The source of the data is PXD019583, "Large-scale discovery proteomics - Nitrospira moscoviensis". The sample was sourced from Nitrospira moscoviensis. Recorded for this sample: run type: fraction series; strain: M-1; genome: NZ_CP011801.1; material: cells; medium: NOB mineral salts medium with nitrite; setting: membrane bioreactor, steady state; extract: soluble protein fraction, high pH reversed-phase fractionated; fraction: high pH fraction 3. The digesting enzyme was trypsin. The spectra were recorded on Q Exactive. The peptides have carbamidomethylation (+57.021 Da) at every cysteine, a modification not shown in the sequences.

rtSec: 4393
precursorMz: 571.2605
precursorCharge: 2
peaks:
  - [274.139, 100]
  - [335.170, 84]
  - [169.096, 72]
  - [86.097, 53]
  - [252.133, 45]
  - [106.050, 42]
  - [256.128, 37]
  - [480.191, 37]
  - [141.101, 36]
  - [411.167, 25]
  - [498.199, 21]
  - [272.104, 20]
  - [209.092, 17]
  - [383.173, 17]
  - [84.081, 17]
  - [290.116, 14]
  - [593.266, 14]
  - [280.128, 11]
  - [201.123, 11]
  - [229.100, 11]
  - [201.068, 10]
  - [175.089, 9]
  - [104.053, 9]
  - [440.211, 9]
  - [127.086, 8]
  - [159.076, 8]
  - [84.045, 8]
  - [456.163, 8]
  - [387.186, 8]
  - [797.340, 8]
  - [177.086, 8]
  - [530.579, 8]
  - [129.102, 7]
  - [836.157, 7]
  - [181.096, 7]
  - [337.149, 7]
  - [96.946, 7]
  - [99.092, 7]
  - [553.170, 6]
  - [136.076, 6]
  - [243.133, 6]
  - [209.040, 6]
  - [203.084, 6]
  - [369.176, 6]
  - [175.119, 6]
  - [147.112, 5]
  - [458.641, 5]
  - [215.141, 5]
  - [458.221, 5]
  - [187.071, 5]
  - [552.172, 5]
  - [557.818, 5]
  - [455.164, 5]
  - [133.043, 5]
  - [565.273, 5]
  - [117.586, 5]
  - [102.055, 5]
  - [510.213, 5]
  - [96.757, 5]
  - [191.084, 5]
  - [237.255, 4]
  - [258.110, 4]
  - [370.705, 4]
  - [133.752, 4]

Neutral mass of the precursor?
1140.506 Da, from (m/z − 1.00728) × 2.

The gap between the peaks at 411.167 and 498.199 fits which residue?
A difference of 87.032 is observed; it matches serine (S), residue mass 87.032.

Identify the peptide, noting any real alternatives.
[-17.0265]-QPAMSLEGAPAS
P(correct): 99%
Next best: -

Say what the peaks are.
- 274.14: y3
- 169.10: int(PA)
- 86.10: imm. L/I
- 252.13: a3
- 106.05: y1
- 256.13: y3-H2O
- 480.19: b5-H2O
- 141.10: int(PA-CO)
- 411.17: b4
- 498.20: b5
- 272.10: int(AMS-H2O)
- 209.09: b2
- 383.17: a4
- 290.12: int(AMS)
- 593.27: b6-H2O
- 280.13: b3
- 201.12: int(SL)
- 175.09: int(AM-CO)
- 104.05: imm. M
- 159.08: y2-H2O
- 84.05: a1
- 387.19: int(SLEG)
- 797.34: b8
- 177.09: y2
- 181.10: a2
- 243.13: int(LE)
- 203.08: int(AM)
- 187.07: int(EG)
- 102.06: imm. E
- 191.08: b2-H2O
- 258.11: int(EGA)

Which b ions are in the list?
b2, b3, b4, b5 and b8.

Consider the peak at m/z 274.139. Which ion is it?
The peak at m/z 274.139 is the ion y3, which here means the last 3 residues (PAS), charge 1+.

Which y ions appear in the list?
y1, y2 and y3.

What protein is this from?
Small ribosomal subunit protein uS2 (rpsB, A0A0K2GB56), residues 246 to 257.